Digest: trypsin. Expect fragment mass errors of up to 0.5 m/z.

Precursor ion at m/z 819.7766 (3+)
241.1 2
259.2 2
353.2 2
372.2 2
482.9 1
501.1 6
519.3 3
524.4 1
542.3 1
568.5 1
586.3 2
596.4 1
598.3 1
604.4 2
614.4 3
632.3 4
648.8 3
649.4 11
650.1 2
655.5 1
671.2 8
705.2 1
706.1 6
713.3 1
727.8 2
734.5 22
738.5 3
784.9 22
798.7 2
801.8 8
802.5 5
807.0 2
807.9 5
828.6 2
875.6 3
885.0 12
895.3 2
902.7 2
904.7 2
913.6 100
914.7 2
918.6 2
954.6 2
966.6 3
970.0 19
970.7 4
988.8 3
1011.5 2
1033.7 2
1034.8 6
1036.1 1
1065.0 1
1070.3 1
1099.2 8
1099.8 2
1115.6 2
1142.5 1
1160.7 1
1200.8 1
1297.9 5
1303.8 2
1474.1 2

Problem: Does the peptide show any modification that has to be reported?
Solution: Reportable modification: yes; a heavy SILAC label on K24.

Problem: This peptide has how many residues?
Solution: Residue count: 24.

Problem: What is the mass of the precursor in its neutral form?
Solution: The value is 2456.308 Da, the product of (m/z − 1.00728) and 3.

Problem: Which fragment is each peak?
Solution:
353.2,y3
372.2,b3-H2O
519.3,b4
614.4,b5-H2O
632.3,b5
649.4,y13^2
706.1,y14^2
734.5,y15^2
738.5,y8
784.9,y16^2
802.5,b7
875.6,y9
885.0,y18^2
904.7,y19-H2O^2
913.6,y19^2
970.0,y20^2
988.8,y10
1034.8,y21^2
1099.2,y22^2
1200.8,y12
1297.9,y13

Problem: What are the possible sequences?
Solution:
#1 EMEEIGLSTGLPLVLHGGTGIPTK[Label:13C(6)15N(2)]: high, 99%

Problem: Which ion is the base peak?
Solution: At m/z 913.6 the ion is y19^2, which denotes the last 19 residues (GLSTGLPLVLHGGTGIPTK), charge 2+.

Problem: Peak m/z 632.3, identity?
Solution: Assignment for m/z 632.3: b5, i.e. the first 5 residues (EMEEI), charge 1+.